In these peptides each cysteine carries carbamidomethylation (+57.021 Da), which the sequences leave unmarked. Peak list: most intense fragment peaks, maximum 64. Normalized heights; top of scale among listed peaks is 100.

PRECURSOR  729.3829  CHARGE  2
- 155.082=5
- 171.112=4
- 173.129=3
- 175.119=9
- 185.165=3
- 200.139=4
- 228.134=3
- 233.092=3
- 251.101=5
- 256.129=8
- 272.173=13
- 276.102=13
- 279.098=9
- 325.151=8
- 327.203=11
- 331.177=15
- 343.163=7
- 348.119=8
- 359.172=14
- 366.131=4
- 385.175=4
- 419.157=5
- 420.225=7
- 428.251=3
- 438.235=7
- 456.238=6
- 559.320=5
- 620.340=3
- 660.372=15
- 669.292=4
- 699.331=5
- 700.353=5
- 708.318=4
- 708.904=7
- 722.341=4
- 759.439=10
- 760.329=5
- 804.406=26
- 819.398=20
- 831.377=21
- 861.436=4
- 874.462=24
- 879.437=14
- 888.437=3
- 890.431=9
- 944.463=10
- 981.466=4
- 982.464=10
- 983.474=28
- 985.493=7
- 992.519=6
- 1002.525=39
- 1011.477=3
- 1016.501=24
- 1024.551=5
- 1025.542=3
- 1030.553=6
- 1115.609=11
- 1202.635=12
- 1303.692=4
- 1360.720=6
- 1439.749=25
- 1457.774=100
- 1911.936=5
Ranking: {"PGTSIQDVTGEVVR": "near certain, 99%"}
Calculated monoisotopic mass: 1456.7522 Da
Mass error: -0.6 ppm
Cleavages seen: 10 of 13
Protein: Xaa-Pro aminopeptidase (pepP, A0A7H8ULE0)
Protein positions: 304-317
Species: Enterobacter cloacae
Order taken from the database: G10-V13
Labelled peaks: 155.082 is b2; 175.119 is y1; 228.134 is a3; 256.129 is b3; 325.151 is b4-H2O; 343.163 is b4; 428.251 is a5; 438.235 is b5-H2O; 456.238 is b5; 559.320 is y5; 660.372 is y6; 699.331 is b7; 759.439 is y7; 874.462 is y8; 985.493 is y9-NH3; 1002.525 is y9; 1115.609 is y10; 1202.635 is y11; 1303.692 is y12; 1360.720 is y13; 1457.774 is prec

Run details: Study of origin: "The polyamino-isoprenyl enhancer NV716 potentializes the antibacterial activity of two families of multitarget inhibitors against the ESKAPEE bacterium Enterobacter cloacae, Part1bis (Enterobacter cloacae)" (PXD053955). Species sampled: Enterobacter cloacae. Sample conditions: strain: ATCC 23355; material: cell lysate; extract: streptavidin enrichment of click-labelled proteins. The proteins underwent trypsin digestion. The instrument was Q Exactive Plus. Note that fragments of known charge are reported as if singly charged.